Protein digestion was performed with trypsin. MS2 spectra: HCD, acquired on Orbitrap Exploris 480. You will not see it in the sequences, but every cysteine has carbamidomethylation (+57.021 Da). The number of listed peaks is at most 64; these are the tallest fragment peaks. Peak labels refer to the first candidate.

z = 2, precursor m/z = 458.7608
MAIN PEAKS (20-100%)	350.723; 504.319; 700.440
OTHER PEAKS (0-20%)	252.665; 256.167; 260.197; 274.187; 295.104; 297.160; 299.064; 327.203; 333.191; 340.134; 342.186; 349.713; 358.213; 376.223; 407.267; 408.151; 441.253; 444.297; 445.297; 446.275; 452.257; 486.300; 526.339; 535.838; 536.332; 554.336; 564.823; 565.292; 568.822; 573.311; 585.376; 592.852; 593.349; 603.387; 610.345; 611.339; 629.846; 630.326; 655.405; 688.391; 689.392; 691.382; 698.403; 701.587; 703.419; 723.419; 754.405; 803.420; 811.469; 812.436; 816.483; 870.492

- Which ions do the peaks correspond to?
  260.20: y2 +LK, 407.27: y3 +F, 504.32: y4 +P, 252.67: y4(2+), 603.39: y5 +V, 700.44: y6 +P, 350.72: y6(2+), 811.47: y7-H2O, 358.21: int. PFL, 441.25: int. PVPF, 554.34: int. PVPFL

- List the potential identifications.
  SEPVPFLK
P(correct): 99%

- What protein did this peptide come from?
  Beta-ketoacyl synthase N-terminal domain-containing protein (MXAN_2097, Q1DAJ8), residues 110 to 117.

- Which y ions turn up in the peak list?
  y2, y3, y4, y5 and y6.

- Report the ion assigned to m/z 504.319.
  The annotation at m/z 504.319 is y4, which stands for the last 4 residues (PFLK), charge 1+.